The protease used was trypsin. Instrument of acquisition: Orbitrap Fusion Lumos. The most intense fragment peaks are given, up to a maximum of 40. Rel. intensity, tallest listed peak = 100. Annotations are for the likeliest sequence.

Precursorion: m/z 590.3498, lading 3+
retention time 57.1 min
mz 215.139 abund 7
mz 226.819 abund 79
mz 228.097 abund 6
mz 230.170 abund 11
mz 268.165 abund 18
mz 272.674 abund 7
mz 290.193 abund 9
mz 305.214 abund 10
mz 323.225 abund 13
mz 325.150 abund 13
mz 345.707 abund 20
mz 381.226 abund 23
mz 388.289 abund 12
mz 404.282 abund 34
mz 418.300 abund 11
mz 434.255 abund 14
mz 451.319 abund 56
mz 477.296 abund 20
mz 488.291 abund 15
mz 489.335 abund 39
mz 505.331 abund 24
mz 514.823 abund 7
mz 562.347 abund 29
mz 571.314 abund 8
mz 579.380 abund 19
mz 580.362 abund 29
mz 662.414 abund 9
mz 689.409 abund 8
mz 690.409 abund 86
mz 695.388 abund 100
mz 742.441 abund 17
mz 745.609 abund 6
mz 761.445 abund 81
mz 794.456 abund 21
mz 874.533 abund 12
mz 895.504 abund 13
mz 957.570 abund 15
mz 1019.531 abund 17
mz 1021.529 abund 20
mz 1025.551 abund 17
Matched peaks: y1 +K[TMTpro] 451.319, y2 +E 580.362, y3 +N[Deamidated] 695.388, y4 +V 794.456, y5 +T 895.504, b1 +[TMTpro]-V 404.282, b2 +T 505.331, b3 +G 562.347, b4 +Q 690.409, b5 +A 761.445, b6 +L 874.533, b7-H2O 957.570, a4 662.414, int LT 215.139, whole tag 305.214
Best candidate: [TMTpro]-VTGQALTVN[Deamidated]EK[TMTpro] - secure, 99%
PTMs: a TMTpro tag on the N-terminus, deamidation on N9 and a TMTpro tag on K11 | Chemical formula: C65[13C]14H135N15[15N]4O25 | Mass error: +2.7 ppm | Bonds covered: 10 of 10 | Measured neutral mass: 1768.028 Da | Residues whose order the peaks leave open: none